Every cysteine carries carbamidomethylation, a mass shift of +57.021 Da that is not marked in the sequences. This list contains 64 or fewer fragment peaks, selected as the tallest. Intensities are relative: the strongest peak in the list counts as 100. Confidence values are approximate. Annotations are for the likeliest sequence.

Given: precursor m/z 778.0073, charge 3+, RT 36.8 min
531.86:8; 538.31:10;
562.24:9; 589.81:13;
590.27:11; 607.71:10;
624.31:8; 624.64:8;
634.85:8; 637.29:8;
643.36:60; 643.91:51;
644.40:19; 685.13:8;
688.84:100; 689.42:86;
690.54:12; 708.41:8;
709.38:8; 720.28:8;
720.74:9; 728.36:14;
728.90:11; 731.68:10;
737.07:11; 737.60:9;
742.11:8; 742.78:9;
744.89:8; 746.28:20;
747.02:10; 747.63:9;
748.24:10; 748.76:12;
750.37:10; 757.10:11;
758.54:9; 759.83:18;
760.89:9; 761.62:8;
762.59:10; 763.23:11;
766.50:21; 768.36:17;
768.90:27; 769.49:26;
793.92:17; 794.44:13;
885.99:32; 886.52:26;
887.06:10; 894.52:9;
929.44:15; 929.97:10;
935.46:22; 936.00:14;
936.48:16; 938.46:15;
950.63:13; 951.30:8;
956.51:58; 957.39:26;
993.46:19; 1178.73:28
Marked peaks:
ion	m/z
y4	538.31
y5	637.29
y6	708.41
y8	894.52
y13^2	688.84
y15^2	793.92
y17^2	885.99
y18^2	929.44
b5	562.24
b7	746.28
b9	956.51
b15^2	748.24
b9 isotope	957.39
Possible peptides:
1. ETDESPSPLPCGPAGEAVM[+15.9949]ESR, 99%
PTMs: oxidation on M19
Precursor mass error: +0.2 ppm
Cleavages seen: 9 of 21
Precursor neutral mass: 2331.000 Da
Residues the ladder does not order: E1-E4, P6-S7, P8-L9, P10-A14, M19-R22

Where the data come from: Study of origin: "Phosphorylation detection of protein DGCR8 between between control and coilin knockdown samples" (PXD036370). Taxonomy: Homo sapiens. The sample: material: DGCR8 protein gel band; genotype: control; extract: in-gel tryptic digest. The digestion used trypsin. Instrument used: Orbitrap Fusion. Fragmentation used: CID. Fragment m/z values are accurate only to about 0.5.